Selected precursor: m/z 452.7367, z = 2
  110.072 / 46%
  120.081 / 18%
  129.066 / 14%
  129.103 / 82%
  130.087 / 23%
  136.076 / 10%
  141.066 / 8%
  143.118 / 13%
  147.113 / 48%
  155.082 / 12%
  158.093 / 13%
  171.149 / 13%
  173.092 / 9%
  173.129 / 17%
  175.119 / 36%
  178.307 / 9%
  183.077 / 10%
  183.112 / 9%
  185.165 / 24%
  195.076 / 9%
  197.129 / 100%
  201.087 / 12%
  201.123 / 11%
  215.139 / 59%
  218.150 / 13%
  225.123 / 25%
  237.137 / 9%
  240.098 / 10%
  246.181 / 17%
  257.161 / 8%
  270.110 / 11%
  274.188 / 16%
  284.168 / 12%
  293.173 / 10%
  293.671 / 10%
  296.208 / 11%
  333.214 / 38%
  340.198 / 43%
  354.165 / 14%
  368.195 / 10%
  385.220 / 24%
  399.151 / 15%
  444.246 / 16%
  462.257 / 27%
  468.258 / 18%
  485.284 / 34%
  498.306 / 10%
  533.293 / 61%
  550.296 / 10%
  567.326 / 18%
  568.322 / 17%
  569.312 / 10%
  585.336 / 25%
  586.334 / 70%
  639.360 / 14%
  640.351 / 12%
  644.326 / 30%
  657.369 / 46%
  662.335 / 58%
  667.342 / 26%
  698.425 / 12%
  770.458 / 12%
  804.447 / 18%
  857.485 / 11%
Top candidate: ELEAESVK (almost certain, 99%)
Chemical formula: C38H65N9O16
Explained intensity: 34%
Backbone bonds with an ion: 6 of 7
Measured neutral mass: 903.459 Da
Fragment ions:
m/z 129.103: y1-H2O
m/z 130.087: y1-NH3
m/z 147.113: y1
m/z 215.139: a2
m/z 225.123: b2-H2O
m/z 246.181: y2
m/z 333.214: y3
m/z 354.165: b3-H2O
m/z 444.246: y4-H2O
m/z 462.257: y4
m/z 533.293: y5
m/z 644.326: y6-H2O
m/z 662.335: y6

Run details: Protease: trypsin. Note that the data were acquired on Orbitrap Fusion Lumos with HCD fragmentation.